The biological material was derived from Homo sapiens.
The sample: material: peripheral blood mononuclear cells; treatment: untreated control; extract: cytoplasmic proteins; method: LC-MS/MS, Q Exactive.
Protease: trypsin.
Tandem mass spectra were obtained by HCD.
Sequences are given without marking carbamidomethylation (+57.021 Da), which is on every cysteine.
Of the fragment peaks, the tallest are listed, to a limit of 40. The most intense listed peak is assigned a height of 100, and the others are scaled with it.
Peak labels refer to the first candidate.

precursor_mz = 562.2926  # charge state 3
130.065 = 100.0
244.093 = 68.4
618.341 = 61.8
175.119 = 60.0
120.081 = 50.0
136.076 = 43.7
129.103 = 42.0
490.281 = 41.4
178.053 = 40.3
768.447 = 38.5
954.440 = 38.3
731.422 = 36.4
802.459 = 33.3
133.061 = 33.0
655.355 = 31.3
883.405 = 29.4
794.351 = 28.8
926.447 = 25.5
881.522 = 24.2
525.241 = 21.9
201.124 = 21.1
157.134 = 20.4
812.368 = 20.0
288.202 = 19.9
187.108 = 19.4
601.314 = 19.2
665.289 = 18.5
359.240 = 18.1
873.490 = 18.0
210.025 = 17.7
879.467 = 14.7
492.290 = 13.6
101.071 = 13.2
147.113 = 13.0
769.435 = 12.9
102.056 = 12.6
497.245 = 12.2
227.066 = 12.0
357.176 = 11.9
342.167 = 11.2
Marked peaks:
- Q immonium, 101.071
- E immonium, 102.056
- y1, 175.119
- y2, 288.202
- y3, 359.240
- y4, 490.281
- a4, 497.245
- b4, 525.241
- y5-NH3, 601.314
- y5, 618.341
- y6, 731.422
- b6-H2O, 794.351
- y7, 802.459
- b6, 812.368
- y8, 873.490
- b7, 883.405
- a8, 926.447
- b8, 954.440
Proposed peptide: [Gln->pyro-Glu]-QRQEWTAAIQMAIR
Estimated probability: 0.99
Mods: cyclisation to pyroglutamate on the N-terminus
Elemental formula: C73H117N23O21S
Theoretical neutral mass: 1683.8515 Da
Precursor mass error: +2.6 ppm
Explained intensity: 44%
Backbone bonds with an ion: 9 of 13
Taxon: Homo sapiens
Measured neutral mass: 1683.856 Da